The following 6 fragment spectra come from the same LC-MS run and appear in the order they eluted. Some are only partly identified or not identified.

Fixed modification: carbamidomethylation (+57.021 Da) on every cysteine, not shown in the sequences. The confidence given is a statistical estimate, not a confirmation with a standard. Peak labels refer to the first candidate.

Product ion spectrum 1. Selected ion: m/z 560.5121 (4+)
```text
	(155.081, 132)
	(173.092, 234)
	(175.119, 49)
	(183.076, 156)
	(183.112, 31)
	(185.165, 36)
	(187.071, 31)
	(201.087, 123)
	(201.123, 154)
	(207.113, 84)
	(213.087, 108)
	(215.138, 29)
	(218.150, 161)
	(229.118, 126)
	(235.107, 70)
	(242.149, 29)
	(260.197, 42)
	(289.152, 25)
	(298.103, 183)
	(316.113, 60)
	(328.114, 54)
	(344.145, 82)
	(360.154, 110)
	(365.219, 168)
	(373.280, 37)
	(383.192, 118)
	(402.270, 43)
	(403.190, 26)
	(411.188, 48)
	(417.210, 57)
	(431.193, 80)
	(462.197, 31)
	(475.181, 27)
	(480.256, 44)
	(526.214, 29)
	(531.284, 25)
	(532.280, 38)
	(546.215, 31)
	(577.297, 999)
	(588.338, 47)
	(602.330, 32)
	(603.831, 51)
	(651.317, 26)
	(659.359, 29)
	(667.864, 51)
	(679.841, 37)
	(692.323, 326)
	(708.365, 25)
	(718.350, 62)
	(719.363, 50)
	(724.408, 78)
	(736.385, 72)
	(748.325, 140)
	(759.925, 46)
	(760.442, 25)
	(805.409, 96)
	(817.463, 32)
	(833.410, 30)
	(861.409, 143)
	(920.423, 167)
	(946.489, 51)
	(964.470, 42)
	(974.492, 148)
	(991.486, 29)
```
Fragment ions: none
Proposed sequence: no confident match
Some peaks fit a peptide that may have been co-isolated: EADLDPDFAK (2+, m/z 560.76): b2 201.087, y2 218.150, b3 316.113, y3 365.219, y5 577.297, y6 692.323, y7 805.409

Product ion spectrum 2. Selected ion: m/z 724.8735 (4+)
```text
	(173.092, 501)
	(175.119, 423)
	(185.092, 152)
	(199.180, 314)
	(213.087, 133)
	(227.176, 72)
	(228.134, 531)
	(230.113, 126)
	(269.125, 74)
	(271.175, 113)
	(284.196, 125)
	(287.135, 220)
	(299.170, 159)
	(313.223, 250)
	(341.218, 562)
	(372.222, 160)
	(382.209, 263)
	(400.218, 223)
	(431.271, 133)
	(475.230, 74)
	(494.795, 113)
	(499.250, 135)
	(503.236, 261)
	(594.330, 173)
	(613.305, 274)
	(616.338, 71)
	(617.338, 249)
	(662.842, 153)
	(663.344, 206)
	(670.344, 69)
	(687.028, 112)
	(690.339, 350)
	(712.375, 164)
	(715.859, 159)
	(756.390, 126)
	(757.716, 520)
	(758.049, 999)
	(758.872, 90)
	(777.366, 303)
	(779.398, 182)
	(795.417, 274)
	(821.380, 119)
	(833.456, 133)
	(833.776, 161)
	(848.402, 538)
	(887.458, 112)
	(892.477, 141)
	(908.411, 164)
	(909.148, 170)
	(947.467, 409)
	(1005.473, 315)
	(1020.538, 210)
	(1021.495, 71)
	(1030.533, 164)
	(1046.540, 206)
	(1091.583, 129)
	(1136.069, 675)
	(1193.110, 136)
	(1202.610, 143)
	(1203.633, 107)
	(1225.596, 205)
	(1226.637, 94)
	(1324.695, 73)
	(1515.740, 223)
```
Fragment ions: none
Proposed sequence: none found

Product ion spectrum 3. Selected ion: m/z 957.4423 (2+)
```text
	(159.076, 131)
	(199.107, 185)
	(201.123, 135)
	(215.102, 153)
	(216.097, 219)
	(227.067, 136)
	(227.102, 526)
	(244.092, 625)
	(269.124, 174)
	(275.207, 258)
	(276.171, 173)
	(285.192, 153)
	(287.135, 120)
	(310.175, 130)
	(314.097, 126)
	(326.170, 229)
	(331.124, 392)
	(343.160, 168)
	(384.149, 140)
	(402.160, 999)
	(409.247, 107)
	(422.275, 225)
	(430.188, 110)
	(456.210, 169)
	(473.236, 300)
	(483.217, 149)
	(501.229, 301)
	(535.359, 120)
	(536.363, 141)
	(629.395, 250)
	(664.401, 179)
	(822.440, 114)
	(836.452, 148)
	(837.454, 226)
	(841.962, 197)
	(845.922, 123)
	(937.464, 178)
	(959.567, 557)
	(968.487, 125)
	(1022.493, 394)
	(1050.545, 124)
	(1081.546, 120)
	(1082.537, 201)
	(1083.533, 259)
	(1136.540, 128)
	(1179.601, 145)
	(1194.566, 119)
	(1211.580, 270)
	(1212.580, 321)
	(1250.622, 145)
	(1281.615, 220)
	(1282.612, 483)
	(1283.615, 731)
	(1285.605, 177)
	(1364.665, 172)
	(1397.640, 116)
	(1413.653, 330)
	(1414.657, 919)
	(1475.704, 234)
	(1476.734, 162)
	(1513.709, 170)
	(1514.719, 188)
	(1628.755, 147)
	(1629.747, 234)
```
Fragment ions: none
Proposed sequence: none found
Some peaks fit a peptide that may have been co-isolated: ASQDVMAENMGDELFKK (2+, m/z 956.94): b2 159.076, y2 275.207, b3 287.135, b4 402.160, y3 422.275, b5 501.229, y4 535.359, y5 664.401, y7 836.452, y11 1281.615

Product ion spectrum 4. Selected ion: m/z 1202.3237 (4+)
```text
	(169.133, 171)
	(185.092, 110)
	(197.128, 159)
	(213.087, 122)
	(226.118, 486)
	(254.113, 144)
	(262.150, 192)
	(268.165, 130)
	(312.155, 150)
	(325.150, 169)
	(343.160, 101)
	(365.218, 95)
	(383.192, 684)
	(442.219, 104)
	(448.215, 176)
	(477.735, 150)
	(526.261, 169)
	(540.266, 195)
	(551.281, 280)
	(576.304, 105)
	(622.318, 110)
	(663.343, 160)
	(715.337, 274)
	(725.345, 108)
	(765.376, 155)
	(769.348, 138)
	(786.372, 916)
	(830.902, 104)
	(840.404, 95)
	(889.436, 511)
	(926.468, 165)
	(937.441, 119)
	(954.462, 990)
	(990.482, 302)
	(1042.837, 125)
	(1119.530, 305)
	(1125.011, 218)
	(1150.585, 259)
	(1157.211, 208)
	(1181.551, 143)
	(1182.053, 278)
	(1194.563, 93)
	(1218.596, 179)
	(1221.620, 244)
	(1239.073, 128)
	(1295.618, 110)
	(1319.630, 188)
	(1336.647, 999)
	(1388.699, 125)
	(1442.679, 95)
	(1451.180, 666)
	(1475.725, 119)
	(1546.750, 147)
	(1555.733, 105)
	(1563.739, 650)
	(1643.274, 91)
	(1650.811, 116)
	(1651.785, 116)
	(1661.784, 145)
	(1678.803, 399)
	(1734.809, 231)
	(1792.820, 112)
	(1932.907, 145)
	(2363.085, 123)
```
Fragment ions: none
Proposed sequence: unassigned

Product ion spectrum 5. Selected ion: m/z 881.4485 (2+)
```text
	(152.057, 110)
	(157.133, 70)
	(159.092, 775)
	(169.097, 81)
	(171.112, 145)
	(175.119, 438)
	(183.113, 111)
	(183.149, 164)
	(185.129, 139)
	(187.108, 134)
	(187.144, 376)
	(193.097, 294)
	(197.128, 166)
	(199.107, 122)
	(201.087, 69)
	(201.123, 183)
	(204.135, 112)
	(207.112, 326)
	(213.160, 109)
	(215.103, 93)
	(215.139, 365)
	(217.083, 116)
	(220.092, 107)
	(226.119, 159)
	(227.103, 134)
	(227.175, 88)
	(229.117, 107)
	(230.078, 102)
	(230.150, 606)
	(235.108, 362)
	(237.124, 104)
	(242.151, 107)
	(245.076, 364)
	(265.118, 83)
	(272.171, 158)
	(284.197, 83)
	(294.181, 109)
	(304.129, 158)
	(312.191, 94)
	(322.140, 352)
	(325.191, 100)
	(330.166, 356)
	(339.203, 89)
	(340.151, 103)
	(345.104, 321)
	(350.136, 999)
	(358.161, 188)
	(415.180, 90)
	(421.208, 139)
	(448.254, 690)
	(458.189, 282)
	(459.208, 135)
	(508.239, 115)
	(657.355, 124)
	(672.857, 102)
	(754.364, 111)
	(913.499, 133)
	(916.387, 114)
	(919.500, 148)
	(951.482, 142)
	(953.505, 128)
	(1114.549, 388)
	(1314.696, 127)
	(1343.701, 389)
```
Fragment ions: none
Proposed sequence: unidentified

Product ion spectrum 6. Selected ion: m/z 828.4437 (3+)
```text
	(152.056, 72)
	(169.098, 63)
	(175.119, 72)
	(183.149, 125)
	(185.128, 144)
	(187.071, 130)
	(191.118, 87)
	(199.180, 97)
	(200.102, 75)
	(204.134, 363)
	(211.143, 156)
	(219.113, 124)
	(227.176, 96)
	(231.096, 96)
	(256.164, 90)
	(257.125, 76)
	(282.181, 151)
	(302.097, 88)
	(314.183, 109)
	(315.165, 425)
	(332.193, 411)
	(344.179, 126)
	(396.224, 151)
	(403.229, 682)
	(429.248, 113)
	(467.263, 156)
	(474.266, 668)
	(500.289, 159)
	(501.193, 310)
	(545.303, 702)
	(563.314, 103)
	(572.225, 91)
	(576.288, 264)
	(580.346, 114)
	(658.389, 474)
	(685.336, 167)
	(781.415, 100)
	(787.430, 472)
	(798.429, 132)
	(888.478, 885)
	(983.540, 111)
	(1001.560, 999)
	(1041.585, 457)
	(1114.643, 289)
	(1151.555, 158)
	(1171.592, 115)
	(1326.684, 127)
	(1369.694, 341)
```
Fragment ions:
ion	m/z
y1	175.119
y10++	685.336
y12++	798.429
b8	888.478
b9-H2O	983.540
b9	1001.560
b10	1114.643
y10	1369.694
Proposed sequence: IGLFTLQDILFHLPHRYEDR
Confidence: 50%

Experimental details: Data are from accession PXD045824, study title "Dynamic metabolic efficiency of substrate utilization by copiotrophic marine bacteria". Species in the dataset: Alteromonas macleodii and Ruegeria pomeroyi DSS-3. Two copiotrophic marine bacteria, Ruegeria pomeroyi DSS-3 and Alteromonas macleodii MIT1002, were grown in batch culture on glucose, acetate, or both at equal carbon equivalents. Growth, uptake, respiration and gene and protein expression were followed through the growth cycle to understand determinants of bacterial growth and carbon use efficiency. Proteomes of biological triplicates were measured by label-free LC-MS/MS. Sample details: strain: DSS-3; material: cells; medium: acetate. The protease here was trypsin. MS/MS acquired on Orbitrap Fusion.